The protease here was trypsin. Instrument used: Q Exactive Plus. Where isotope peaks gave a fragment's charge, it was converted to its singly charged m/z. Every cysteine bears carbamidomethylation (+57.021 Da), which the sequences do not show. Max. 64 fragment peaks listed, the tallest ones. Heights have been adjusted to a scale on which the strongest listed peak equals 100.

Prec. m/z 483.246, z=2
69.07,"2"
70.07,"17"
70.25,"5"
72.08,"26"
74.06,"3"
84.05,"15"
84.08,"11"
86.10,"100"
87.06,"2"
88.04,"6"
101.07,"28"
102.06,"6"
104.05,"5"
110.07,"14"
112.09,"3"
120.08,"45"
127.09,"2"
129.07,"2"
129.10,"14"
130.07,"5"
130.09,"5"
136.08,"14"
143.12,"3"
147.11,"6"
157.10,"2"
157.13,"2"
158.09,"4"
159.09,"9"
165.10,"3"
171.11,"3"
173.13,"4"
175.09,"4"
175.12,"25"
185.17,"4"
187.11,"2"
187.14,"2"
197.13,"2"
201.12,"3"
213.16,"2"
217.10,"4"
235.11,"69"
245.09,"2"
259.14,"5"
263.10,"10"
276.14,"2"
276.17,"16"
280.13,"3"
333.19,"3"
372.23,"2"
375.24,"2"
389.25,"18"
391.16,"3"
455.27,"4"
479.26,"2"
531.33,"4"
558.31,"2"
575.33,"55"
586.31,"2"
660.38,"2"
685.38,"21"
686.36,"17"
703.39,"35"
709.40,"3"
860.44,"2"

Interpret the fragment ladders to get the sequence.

Precursor m/z 483.246, charge 2+, neutral mass 964.477 Da.

y ladder, read from the C-terminal end, beginning with water plus a proton (19.018):
y1 175.12: +156.10 = R
y2 276.17: +101.05 = T
y3 389.25: +113.08 = L/I
y4 575.33: +186.08 = W
y5 703.39: +128.06 = Q
Mass difference, last y ion to MH+: 262.09 = a gap that could be D + F, or M + M

The b series is read from the N-terminus and starts from a proton (1.007):
b2 263.10: +262.09 = a gap that could be D + F, or M + M
b3 391.16: +128.06 = Q

Sequence with mass gaps: [gap 262.09]QWLTR. I and L are not distinguished.

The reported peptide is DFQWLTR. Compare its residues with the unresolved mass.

DF accounts for the 262.09 gap (calc. 262.095).
Whole peptide: calculated 964.477 Da, measured 964.477.

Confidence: confident, 99%
Matched peaks: 74.06 (immonium T), 84.05 (immonium Q-NH3), 86.10 (immonium L/I), 88.04 (a1+), 101.07 (immonium Q), 112.09 (immonium R-NH3), 120.08 (immonium F), 158.09 (y1-NH3+), 159.09 (immonium W), 175.12 (y1+), 235.11 (a2+), 245.09 (b2-H2O+), 259.14 (y2-NH3+), 263.10 (b2+), 276.17 (y2+), 372.23 (y3-NH3+), 389.25 (y3+), 391.16 (b3+), 575.33 (y4+), 685.38 (y5-H2O+), 686.36 (y5-NH3+), 703.39 (y5+)